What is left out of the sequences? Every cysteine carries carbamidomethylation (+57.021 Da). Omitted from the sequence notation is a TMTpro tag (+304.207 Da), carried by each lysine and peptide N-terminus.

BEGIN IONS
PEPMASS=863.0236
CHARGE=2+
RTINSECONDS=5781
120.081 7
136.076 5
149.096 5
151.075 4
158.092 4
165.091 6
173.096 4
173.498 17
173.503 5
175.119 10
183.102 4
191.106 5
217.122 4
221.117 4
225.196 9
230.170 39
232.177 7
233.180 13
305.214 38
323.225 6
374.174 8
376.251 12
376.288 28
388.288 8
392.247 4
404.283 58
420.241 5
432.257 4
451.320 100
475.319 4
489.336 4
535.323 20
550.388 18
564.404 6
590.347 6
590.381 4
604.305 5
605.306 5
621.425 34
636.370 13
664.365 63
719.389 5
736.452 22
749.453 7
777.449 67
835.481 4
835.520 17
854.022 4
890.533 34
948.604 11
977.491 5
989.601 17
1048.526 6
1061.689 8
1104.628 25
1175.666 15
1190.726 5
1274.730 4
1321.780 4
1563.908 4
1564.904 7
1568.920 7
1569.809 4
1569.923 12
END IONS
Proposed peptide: VMEIIVDAVK (99%)
Formula: C66[13C]14H139N13[15N]4O21S | Theoretical neutral mass: 1724.0403 Da | Precursor error: -4.4 ppm | Matched intensity: 69% | Backbone bonds with an ion: 9 of 9 | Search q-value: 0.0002 | Protein match: ribonucleoside-diphosphate reductase (Rrm2b, D4ADQ1) | Position in protein: 251-260 | Protein's organism: Rattus norvegicus
Labelled peaks: whole tag = 305.214, int MEI = 374.174, a1 = 376.288, b1 = 404.283, y1 = 451.320, b2 = 535.323, y2 = 550.388, y3 = 621.425, a3 = 636.370, b3 = 664.365, y4 = 736.452, a4 = 749.453, b4 = 777.449, y5 = 835.520, precursor-H2O++ = 854.022, b5 = 890.533, y6 = 948.604, b6 = 989.601, y7 = 1061.689, b7 = 1104.628, b8 = 1175.666, y8 = 1190.726, b9 = 1274.730, y9 = 1321.780

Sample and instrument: The sample was prepared from Rattus norvegicus. Sample conditions: material: whole brain. Protease for the digest: trypsin. Instrument and fragmentation method: Orbitrap Fusion, HCD.